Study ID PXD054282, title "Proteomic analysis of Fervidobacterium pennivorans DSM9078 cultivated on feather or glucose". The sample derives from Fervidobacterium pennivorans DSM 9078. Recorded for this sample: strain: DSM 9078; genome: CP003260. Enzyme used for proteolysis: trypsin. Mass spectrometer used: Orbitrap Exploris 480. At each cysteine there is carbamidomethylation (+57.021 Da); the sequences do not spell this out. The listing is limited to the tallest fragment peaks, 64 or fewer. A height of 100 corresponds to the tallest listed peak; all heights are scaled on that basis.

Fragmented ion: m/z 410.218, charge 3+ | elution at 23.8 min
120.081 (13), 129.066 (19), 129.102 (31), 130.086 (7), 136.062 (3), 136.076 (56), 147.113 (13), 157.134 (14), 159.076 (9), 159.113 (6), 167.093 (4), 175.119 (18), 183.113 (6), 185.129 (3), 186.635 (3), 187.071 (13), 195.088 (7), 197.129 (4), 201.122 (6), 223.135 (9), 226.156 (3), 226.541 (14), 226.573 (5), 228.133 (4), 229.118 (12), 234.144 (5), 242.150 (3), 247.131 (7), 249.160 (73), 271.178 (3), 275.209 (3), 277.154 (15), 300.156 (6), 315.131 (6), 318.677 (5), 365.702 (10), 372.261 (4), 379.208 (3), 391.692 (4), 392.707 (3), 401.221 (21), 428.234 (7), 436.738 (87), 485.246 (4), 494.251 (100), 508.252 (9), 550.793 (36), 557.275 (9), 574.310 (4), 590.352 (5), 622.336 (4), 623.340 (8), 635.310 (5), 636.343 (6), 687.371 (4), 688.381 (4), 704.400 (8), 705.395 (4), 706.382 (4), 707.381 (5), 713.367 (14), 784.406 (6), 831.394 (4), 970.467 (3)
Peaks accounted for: {"y1": 175.119, "y3^2": 223.135, "y4": 574.310, "y6^2": 365.702, "y7^2": 401.221, "y8^2": 436.738, "y9^2": 494.251, "y10^2": 550.793, "b2": 129.066, "b3": 242.150, "y3-NH3": 428.234, "y4-NH3": 557.275, "y6-NH3": 713.367, "y7-NH3": 784.406, "y7-NH3^2": 392.707, "y9-NH3": 970.467, "y9-H2O^2": 485.246, "int AL-CO": 157.134, "int DA-CO": 159.076, "int AL": 185.129, "int DA": 187.071, "int LD-CO": 201.122, "int AGV": 228.133, "int LD": 229.118, "int ALD": 300.156, "int DAAG": 315.131}
Sequences that fit:
1. GALDAAGVENRR [confident, 99%]
Calculated monoisotopic mass: 1227.6320 Da
Share of listed intensity explained: 54%
Bonds covered: 8 of 11
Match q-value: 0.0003
Source protein: Small ribosomal subunit protein uS12 (rpsL, H9UDA2)
Species: Fervidobacterium pennivorans
Measured neutral mass: 1227.632 Da
Order not fixed by the main ion series: G1-A2, G7-V8, N10-R11